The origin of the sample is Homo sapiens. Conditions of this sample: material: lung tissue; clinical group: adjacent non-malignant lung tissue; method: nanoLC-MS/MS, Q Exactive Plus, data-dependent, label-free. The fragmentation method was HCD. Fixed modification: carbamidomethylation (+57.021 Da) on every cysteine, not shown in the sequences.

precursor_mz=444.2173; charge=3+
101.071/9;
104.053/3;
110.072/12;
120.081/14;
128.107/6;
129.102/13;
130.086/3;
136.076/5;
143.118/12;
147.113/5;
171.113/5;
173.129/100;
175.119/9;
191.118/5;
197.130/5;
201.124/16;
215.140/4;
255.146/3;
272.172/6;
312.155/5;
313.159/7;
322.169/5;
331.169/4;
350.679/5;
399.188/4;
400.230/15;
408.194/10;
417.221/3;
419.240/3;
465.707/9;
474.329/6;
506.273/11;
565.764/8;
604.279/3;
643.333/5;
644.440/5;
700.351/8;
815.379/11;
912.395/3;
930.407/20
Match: TVSLDN(deam)GHSFPR [very high, 99%]
Elemental formula: C57H87N17O20 | Monoisotopic mass: 1329.6313 Da | Explained intensity: 67% | Bonds covered: 9 of 11 | Source protein: Sushi domain-containing protein 2 (SUSD2, Q9UGT4) | Position in protein: 129-140 | Measured neutral mass: 1329.630 Da | Order taken from the database: T1-V2, S3-L4
Interpreted peaks:
173.129  a2
930.407  y8
201.124  b2
120.081  F immonium
110.072  H immonium
506.273  y4
815.379  y7
408.194  y7 2+
465.707  y8 2+
175.119  y1
565.764  y10 2+
700.351  y6
272.172  y2
350.679  y6 2+
322.169  y5 2+
643.333  y5
399.188  y7-H2O 2+
419.240  y3
255.146  y2-NH3